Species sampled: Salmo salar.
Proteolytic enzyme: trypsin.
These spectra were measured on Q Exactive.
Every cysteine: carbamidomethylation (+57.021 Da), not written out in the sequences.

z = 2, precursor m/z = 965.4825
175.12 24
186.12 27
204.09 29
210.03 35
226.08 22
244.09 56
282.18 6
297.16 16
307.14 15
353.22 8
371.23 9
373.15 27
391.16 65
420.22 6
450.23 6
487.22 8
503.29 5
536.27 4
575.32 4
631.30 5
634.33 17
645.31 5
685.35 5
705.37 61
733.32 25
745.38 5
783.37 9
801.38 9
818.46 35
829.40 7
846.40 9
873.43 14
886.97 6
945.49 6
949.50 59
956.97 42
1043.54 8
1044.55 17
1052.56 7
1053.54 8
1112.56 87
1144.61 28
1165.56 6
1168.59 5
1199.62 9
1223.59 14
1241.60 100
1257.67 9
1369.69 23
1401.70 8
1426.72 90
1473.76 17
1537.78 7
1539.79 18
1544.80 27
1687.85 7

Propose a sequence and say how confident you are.
QDFLGKEYMIAMQSLR
Confidence: secure, 99%

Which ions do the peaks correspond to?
{"y10": 1241.60, "y12": 1426.72, "y9": 1112.56, "b3": 391.16, "y6": 705.37, "y8": 949.50, "b2": 244.09, "p-NH3^2": 956.97, "y7": 818.46, "internal GK": 186.12, "b3-H2O": 373.15, "y1": 175.12, "y11": 1369.69, "b2-H2O": 226.08, "y13": 1539.79, "y5": 634.33, "y10-H2O": 1223.59, "b7-NH3": 801.38, "b4-NH3": 487.22, "y11^2": 685.35, "y4": 503.29}

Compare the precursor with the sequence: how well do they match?
Theoretical m/z = 965.4817, thus error = +0.8 ppm.